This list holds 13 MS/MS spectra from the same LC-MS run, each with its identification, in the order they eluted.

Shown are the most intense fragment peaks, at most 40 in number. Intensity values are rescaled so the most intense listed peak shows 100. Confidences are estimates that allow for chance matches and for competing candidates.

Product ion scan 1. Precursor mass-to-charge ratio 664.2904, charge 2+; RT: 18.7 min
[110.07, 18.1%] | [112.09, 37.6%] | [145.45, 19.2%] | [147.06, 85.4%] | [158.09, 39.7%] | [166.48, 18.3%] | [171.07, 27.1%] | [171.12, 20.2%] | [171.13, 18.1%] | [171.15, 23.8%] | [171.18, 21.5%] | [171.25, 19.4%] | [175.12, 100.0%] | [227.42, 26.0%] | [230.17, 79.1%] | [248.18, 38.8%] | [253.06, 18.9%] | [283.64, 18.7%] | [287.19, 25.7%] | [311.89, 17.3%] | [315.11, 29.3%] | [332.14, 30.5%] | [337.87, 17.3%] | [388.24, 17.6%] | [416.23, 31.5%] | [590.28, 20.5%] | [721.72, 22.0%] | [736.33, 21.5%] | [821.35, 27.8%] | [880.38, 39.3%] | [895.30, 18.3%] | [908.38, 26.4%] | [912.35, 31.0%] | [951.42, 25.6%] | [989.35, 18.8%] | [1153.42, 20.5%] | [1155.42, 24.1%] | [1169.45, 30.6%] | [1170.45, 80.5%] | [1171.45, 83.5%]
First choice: [+229.1629]-GEC[+71.0371]C[+71.0371]GSAC[+71.0371]R, 90%
Protein's organism: Homo sapiens
Labelled peaks:
175.12	y1
912.35	y7
287.19	b1
416.23	b2
590.28	b3
821.35	b5
908.38	b6
158.09	y1-NH3
332.14	y2-NH3
388.24	a2
880.38	a6
112.09	Imm-R-NH3
230.17	whole tag

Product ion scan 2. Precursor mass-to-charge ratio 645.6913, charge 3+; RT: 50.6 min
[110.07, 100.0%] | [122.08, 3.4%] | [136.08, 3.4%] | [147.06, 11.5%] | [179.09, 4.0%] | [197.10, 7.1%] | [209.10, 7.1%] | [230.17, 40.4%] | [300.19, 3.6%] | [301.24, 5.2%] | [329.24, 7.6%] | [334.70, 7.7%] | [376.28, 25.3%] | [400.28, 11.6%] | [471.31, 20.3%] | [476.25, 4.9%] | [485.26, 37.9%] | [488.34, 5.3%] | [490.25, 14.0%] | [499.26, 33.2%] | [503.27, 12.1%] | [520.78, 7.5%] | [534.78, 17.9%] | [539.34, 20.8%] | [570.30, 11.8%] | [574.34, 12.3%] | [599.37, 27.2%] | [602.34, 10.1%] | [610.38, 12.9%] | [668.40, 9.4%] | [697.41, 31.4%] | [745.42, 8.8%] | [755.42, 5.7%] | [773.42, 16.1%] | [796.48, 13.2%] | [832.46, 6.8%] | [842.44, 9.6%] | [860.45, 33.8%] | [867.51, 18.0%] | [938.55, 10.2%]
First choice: [+229.1629]-VAAQC[+71.0371]SHAAVSAYK[+229.1629], 90%
Protein's organism: Homo sapiens
Labelled peaks:
376.28	y1
539.34	y2
610.38	y3
697.41	y4
796.48	y5
867.51	y6
938.55	y7
329.24	b1
400.28	b2
471.31	b3
599.37	b4
773.42	b5
860.45	b6
499.26	b7^2
534.78	b8^2
570.30	b9^2
842.44	b6-H2O
490.25	b7-H2O^2
301.24	a1
745.42	a5
832.46	a6
209.10	int(HA)
110.07	Imm-H
136.08	Imm-Y
230.17	whole tag

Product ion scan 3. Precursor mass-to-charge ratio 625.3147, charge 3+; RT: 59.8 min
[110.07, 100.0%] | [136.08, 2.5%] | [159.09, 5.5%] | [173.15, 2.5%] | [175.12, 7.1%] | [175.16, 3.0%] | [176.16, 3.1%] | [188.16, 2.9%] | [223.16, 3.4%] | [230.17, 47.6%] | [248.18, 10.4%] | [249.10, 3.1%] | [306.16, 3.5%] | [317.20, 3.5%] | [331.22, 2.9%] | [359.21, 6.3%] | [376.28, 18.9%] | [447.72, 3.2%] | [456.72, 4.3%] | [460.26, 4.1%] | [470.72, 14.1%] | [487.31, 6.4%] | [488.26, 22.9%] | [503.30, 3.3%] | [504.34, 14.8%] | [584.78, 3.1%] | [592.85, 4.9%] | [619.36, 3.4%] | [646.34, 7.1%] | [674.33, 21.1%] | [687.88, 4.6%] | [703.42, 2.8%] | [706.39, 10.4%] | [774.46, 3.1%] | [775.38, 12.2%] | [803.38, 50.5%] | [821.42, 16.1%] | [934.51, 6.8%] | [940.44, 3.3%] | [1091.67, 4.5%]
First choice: (tmt)-EEWEHLDSDQK(tmt), 99%
Mods: a TMT 6/10/11-plex tag on the N-terminus and a TMT 6/10/11-plex tag on K11
Calculated mass: 1872.9260 Da
Mass error: -2.0 ppm
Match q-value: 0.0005
Protein's organism: Homo sapiens
Labelled peaks:
376.28	y1
504.34	y2
619.36	y3
706.39	y4
821.42	y5
934.51	y6
359.21	b1
488.26	b2
674.33	b3
803.38	b4
940.44	b5
470.72	b5^2
584.78	b7^2
487.31	y2-NH3
331.22	a1
460.26	a2
646.34	a3
775.38	a4
110.07	Imm-H
159.09	Imm-W
230.17	whole tag

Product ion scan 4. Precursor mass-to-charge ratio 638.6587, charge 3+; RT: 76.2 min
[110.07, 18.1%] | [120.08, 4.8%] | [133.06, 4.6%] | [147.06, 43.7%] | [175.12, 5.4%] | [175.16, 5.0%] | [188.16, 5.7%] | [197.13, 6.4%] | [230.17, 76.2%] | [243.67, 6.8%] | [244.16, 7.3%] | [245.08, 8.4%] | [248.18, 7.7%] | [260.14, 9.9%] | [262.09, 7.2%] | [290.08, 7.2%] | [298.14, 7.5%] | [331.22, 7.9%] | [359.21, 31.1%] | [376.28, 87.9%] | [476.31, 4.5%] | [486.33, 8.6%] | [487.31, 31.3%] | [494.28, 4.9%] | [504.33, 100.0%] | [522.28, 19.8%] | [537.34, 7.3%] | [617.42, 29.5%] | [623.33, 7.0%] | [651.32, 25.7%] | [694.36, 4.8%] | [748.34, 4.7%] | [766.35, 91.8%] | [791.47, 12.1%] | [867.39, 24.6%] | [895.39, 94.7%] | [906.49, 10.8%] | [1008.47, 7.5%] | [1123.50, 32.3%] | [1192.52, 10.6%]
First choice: [+229.1629]-EYEDEIDC[+71.0371]LQK[+229.1629], 90%
Protein's organism: Homo sapiens
Labelled peaks:
376.28	y1
504.33	y2
617.42	y3
791.47	y4
906.49	y5
359.21	b1
522.28	b2
651.32	b3
766.35	b4
895.39	b5
1008.47	b6
1123.50	b7
486.33	y2-H2O
487.31	y2-NH3
244.16	y2-NH3^2
748.34	b4-H2O
331.22	a1
494.28	a2
623.33	a3
867.39	a5
245.08	int(ED)
262.09	int(DC[+71.0371]-CO)
290.08	int(DC[+71.0371])
230.17	whole tag

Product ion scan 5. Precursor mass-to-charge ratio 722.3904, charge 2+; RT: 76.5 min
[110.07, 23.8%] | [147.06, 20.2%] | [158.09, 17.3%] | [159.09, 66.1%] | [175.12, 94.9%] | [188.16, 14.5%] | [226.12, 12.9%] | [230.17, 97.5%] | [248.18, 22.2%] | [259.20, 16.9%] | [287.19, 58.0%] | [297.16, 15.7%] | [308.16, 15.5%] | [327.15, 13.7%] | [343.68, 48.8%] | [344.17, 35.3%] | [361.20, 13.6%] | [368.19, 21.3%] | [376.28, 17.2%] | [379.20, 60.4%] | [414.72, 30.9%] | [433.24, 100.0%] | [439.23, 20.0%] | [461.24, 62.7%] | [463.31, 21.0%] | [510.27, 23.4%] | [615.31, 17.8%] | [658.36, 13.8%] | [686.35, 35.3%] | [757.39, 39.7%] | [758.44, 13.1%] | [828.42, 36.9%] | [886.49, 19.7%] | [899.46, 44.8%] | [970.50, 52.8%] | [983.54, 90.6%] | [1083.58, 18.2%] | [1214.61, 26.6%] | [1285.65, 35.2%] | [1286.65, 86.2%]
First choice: [+229.1629]-GC[+71.0371]PGAAAAALWR, 90%
Protein's organism: Homo sapiens
Labelled peaks:
175.12	y1
361.20	y2
886.49	y9
983.54	y10
287.19	b1
461.24	b2
615.31	b4
686.35	b5
757.39	b6
828.42	b7
899.46	b8
970.50	b9
1083.58	b10
158.09	y1-NH3
344.17	y2-NH3
259.20	a1
433.24	a2
658.36	a5
226.12	int(PGA)
297.16	int(PGAA)
368.19	int(PGAAA)
439.23	int(PGAAAA)
159.09	Imm-W
230.17	whole tag

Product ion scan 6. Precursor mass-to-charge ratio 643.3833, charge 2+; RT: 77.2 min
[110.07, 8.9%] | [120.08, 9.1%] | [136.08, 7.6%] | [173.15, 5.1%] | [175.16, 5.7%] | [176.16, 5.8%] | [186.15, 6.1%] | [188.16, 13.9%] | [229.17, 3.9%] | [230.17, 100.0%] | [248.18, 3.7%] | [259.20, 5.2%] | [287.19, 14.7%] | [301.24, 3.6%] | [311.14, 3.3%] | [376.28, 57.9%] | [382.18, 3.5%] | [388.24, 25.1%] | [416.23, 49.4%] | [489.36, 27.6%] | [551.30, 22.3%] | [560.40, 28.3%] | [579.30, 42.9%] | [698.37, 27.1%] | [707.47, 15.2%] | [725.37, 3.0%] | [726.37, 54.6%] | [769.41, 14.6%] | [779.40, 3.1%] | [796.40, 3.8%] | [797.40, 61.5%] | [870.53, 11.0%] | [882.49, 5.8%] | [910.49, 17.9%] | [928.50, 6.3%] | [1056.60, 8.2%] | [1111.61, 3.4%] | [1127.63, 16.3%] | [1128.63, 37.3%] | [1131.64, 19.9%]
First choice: (tmt)-GEYFAIK(tmt), 99%
Mods: a TMT 6/10/11-plex tag on the N-terminus and a TMT 6/10/11-plex tag on K7
Calculated mass: 1284.7484 Da
Mass error: +2.9 ppm
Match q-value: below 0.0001
Protein's organism: Homo sapiens
Labelled peaks:
376.28	y1
489.36	y2
560.40	y3
707.47	y4
870.53	y5
287.19	b1
416.23	b2
579.30	b3
726.37	b4
797.40	b5
910.49	b6
779.40	b5-H2O
259.20	a1
388.24	a2
551.30	a3
698.37	a4
769.41	a5
882.49	a6
311.14	int(YF)
382.18	int(YFA)
120.08	Imm-F
136.08	Imm-Y
230.17	whole tag

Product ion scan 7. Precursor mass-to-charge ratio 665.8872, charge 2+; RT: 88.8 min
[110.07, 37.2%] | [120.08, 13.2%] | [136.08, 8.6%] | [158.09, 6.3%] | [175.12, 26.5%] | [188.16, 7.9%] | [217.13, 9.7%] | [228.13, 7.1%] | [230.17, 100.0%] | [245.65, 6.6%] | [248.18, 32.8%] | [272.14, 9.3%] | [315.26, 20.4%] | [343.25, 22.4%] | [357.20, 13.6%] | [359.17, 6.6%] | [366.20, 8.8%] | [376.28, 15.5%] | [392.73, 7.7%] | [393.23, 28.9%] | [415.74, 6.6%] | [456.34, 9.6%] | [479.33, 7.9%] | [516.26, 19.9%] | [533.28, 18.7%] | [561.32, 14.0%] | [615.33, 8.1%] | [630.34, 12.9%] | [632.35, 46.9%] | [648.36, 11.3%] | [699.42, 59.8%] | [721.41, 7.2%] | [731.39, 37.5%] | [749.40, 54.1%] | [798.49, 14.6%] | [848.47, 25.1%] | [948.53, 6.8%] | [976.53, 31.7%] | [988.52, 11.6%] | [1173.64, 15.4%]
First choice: (tmt)-ILQDVPFNR, 99%
Mods: a TMT 6/10/11-plex tag on the N-terminus
Calculated mass: 1329.7608 Da
Mass error: -0.7 ppm
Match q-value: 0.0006
Protein's organism: Homo sapiens
Labelled peaks:
175.12	y1
533.28	y4
632.35	y5
988.52	y8
343.25	b1
456.34	b2
699.42	b4
798.49	b5
158.09	y1-NH3
272.14	y2-NH3
516.26	y4-NH3
615.33	y5-NH3
315.26	a1
359.17	int(PFN)
120.08	Imm-F
230.17	whole tag

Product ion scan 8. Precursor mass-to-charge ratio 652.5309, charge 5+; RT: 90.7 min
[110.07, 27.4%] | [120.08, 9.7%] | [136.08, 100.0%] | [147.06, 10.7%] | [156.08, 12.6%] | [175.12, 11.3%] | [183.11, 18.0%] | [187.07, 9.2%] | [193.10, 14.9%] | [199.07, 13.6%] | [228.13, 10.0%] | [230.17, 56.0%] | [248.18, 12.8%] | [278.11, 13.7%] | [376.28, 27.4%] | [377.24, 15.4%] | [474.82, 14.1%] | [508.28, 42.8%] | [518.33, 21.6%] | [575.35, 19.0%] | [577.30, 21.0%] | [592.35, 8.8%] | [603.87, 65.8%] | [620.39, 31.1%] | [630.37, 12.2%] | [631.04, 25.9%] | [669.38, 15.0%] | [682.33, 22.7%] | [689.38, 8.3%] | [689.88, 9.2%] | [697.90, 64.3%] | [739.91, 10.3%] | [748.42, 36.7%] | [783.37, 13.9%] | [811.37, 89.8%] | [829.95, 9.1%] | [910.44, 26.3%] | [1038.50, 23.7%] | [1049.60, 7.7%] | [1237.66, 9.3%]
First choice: [+229.1629]-FMC[+71.0371]EVQVEGYNYTGMGNSTNK[+229.1629]K[+229.1629], 90%
Protein's organism: Homo sapiens
Labelled peaks:
376.28	y1
474.82	y4^2
518.33	y5^2
575.35	y6^2
603.87	y7^2
669.38	y8^2
697.90	y9^2
748.42	y10^2
829.95	y11^2
377.24	b1
508.28	b2
682.33	b3
811.37	b4
910.44	b5
1038.50	b6
689.38	y9-NH3^2
739.91	y10-NH3^2
783.37	a4
187.07	int(EG)
228.13	int(VQ)
278.11	int(YN)
120.08	Imm-F
136.08	Imm-Y
230.17	whole tag
689.88	y9-NH3^2 isotope

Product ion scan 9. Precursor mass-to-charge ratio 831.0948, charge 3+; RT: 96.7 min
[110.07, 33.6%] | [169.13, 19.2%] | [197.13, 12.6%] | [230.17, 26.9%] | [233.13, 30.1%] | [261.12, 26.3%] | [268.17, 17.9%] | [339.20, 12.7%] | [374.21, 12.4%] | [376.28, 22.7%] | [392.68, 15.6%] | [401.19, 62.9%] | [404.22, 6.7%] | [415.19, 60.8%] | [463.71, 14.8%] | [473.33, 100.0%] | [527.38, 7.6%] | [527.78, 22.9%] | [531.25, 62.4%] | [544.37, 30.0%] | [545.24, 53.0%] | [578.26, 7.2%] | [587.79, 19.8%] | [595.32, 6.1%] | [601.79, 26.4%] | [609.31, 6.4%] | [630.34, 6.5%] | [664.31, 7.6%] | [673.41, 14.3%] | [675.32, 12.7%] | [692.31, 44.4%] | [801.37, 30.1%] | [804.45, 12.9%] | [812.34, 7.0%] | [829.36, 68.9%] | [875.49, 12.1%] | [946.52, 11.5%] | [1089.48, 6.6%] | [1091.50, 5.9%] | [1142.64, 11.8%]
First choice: [+229.1629]-C[+71.0371]C[+71.0371]NHPYLFPVAAMEAPK[+229.1629], 90%
Protein's organism: Homo sapiens
Labelled peaks:
376.28	y1
473.33	y2
544.37	y3
673.41	y4
804.45	y5
875.49	y6
946.52	y7
1142.64	y9
404.22	b1
578.26	b2
692.31	b3
829.36	b4
415.19	b4^2
463.71	b5^2
1089.48	b6
545.24	b6^2
601.79	b7^2
675.32	b8^2
812.34	b4-NH3
664.31	a3
801.37	a4
169.13	int(PV-CO)
197.13	int(PV)
233.13	int(PY-CO)
261.12	int(PY)
268.17	int(PVA)
339.20	int(PVAA)
374.21	int(PYL)
110.07	Imm-H
230.17	whole tag

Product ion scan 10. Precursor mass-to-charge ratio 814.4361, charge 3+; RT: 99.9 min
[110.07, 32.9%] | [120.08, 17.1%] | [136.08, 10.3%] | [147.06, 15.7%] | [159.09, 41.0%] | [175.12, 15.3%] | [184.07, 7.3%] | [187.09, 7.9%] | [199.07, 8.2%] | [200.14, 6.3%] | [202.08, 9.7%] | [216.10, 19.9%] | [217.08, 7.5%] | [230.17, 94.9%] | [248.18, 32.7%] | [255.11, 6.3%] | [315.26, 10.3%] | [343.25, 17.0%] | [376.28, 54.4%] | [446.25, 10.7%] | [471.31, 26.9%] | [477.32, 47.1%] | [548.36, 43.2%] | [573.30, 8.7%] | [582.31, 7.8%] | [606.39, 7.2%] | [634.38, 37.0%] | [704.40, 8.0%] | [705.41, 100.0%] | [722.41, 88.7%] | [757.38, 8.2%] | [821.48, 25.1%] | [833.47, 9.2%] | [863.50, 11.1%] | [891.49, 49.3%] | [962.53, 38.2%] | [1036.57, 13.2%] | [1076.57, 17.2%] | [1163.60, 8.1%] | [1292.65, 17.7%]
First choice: [+229.1629]-IQYAWANSEISQVC[+71.0371]ATK[+229.1629], 90%
Protein's organism: Homo sapiens
Labelled peaks:
376.28	y1
477.32	y2
548.36	y3
722.41	y4
821.48	y5
1036.57	y7
343.25	b1
471.31	b2
634.38	b3
705.41	b4
891.49	b5
962.53	b6
1076.57	b7
1163.60	b8
1292.65	b9
704.40	y4-H2O
315.26	a1
606.39	a3
863.50	a5
184.07	int(NS-H2O)
199.07	int(SE-H2O)
202.08	int(NS)
216.10	int(SQ)
217.08	int(SE)
136.08	Imm-Y
159.09	Imm-W
230.17	whole tag

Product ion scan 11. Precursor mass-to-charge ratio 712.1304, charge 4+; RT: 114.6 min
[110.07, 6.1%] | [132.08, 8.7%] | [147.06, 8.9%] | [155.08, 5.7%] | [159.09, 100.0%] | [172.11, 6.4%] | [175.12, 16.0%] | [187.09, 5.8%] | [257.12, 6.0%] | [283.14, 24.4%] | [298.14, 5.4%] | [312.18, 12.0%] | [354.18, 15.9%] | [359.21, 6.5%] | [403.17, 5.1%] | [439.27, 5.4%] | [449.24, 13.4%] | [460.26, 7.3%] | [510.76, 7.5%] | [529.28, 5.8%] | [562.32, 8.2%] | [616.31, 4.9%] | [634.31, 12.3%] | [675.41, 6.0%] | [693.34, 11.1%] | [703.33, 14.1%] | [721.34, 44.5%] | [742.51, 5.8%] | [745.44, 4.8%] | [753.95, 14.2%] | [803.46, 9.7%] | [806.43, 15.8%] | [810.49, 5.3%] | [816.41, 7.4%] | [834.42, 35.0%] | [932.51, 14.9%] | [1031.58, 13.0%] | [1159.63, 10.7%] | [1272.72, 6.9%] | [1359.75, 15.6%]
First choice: [+229.1629]-ETC[+71.0371]SLWPGQALSLQVEQLLHHR, 90%
Protein's organism: Homo sapiens
Labelled peaks:
175.12	y1
312.18	y2
449.24	y3
562.32	y4
675.41	y5
803.46	y6
932.51	y7
1031.58	y8
1159.63	y9
1272.72	y10
1359.75	y11
359.21	b1
460.26	b2
634.31	b3
721.34	b4
834.42	b5
703.33	b4-H2O
816.41	b5-H2O
693.34	a4
806.43	a5
155.08	int(PG)
257.12	int(GQA)
283.14	int(PGQ)
354.18	int(PGQA)
110.07	Imm-H
159.09	Imm-W

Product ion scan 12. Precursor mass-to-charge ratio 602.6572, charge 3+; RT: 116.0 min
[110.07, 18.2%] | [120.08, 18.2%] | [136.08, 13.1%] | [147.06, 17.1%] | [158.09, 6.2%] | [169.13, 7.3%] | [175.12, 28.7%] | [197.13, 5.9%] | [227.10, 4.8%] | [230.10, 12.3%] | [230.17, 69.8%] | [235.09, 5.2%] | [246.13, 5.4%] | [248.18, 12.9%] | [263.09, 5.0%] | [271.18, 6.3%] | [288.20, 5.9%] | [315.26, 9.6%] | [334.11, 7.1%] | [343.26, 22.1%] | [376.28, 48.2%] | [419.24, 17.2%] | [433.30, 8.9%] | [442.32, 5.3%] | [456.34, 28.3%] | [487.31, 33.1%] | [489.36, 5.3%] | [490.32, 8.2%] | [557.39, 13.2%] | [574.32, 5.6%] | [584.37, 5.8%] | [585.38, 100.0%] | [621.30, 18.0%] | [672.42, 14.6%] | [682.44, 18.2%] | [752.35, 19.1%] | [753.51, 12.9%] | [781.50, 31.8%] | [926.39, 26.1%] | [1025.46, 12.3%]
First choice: [+229.1629]-LLEPVVC[+71.0371]MSDMLR, 90%
Protein's organism: Homo sapiens
Labelled peaks:
175.12	y1
288.20	y2
419.24	y3
621.30	y5
752.35	y6
926.39	y7
1025.46	y8
343.26	b1
456.34	b2
585.38	b3
682.44	b4
781.50	b5
158.09	y1-NH3
271.18	y2-NH3
315.26	a1
557.39	a3
753.51	a5
169.13	int(PV-CO)
197.13	int(PV)
227.10	int(EP)
334.11	int(MSD)
230.17	whole tag

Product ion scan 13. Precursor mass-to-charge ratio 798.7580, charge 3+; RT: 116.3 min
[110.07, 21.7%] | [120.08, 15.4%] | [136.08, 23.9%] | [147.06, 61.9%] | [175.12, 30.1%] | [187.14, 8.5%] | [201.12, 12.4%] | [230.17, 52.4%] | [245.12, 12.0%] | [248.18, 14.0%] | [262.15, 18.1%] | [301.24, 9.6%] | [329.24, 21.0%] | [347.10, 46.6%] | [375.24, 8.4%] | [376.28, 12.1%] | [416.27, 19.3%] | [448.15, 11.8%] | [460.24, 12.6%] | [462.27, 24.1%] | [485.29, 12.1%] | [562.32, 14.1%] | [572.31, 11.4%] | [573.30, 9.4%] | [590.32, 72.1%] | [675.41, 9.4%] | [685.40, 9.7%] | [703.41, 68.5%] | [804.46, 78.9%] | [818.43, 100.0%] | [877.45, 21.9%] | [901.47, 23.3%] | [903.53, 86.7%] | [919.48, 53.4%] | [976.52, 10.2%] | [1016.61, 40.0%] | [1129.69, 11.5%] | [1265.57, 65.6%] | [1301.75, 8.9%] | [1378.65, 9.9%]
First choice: [+229.1629]-VSC[+71.0371]LDTC[+71.0371]GDLLVTLQSLSR, 90%
Labelled peaks:
175.12	y1
262.15	y2
375.24	y3
462.27	y4
804.46	y7
903.53	y8
1016.61	y9
1129.69	y10
1301.75	y12
329.24	b1
416.27	b2
590.32	b3
703.41	b4
818.43	b5
919.48	b6
1265.57	b9
1378.65	b10
245.12	y2-NH3
573.30	y5-NH3
685.40	y6-H2O
572.31	b3-H2O
901.47	b6-H2O
301.24	a1
562.32	a3
675.41	a4
201.12	int(VT)
347.10	int(C[+71.0371]GD)
448.15	int(DTC[+71.0371]G)
230.17	whole tag

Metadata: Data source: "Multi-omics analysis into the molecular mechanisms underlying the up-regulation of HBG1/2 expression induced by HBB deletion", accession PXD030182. Sample organism: Homo sapiens. The study asks how homozygous knockout of HBB in the human erythroid progenitor cell line HUDEP2 leads to up-regulation of HBG1/2 (fetal globin). Wild-type and HBB-knockout cells (three biological replicates each) were compared by ATAC-seq, RNA-seq, TMT-labelled proteomics and TiO2-enriched phosphoproteomics. The peptides come from proteins digested with trypsin. Recorded with HCD fragmentation (instrument: LTQ Orbitrap).